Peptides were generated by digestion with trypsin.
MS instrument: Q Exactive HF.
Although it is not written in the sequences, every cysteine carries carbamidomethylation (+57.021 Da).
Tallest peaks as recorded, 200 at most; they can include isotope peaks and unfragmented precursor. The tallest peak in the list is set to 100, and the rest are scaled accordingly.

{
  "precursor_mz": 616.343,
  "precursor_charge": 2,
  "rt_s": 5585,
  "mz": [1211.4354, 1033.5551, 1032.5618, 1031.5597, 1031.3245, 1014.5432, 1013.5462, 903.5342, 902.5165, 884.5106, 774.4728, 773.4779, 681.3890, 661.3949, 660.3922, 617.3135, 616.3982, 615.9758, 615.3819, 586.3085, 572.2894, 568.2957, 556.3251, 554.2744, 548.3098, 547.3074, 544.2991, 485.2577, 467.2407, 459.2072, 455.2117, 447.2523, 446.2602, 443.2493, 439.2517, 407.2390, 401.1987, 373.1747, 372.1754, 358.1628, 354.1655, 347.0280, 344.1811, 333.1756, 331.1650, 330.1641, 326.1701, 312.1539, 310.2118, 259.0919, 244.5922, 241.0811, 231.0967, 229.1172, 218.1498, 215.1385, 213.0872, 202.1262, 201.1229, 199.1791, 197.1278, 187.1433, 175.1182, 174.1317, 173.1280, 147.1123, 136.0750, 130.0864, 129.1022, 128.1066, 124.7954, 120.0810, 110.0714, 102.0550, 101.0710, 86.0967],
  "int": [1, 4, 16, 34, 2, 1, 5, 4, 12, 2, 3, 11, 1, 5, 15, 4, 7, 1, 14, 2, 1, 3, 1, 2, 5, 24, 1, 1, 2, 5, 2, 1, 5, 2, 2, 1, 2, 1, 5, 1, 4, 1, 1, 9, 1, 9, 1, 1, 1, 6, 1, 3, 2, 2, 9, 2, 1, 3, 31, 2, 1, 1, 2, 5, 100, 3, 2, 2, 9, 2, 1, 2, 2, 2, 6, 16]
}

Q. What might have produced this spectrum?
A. TVEELITLDAK - very high, 99%

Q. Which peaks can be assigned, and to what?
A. 86.0967 is L/I immonium, 102.0550 is E immonium, 129.1022 is y1-H2O, 130.0864 is y1-NH3, 147.1123 is y1, 173.1280 is a2, 174.1317 is a2 isotope, 187.1433 is IT-CO internal, 197.1278 is IT-H2O internal, 201.1229 is b2, 202.1262 is b2 isotope, 215.1385 is IT internal, 218.1498 is y2, 229.1172 is VE internal, 231.0967 is EE-CO internal, 241.0811 is EE-H2O internal, 259.0919 is EE internal, 312.1539 is b3-H2O, 330.1641 is b3, 331.1650 is b3 isotope, 333.1756 is y3, 354.1655 is EEL-H2O internal, 358.1628 is VEE internal, 372.1754 is EEL internal, 401.1987 is TLDA internal, 443.2493 is y8-NH3++, 446.2602 is y4, 459.2072 is b4, 485.2577 is EELI internal, 544.2991 is a5, 547.3074 is y5, 548.3098 is y5 isotope, 572.2894 is b5, 660.3922 is y6, 661.3949 is y6 isotope, 773.4779 is y7, 884.5106 is y8-H2O, 902.5165 is y8, 1013.5462 is y9-H2O, 1014.5432 is y9-H2O isotope, 1031.5597 is y9, 1032.5618 is y9 isotope

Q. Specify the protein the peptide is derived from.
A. Probable manganese-dependent inorganic pyrophosphatase (ppaC, A0ABM5M2X3), residues 195 to 205.

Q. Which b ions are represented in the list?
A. b2, b3, b4 and b5.

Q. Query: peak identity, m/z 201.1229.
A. m/z 201.1229 corresponds to b2, i.e. the first 2 residues (TV), charge 1+.

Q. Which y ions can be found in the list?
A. y1, y2, y3, y4, y5, y6, y7, y8 and y9.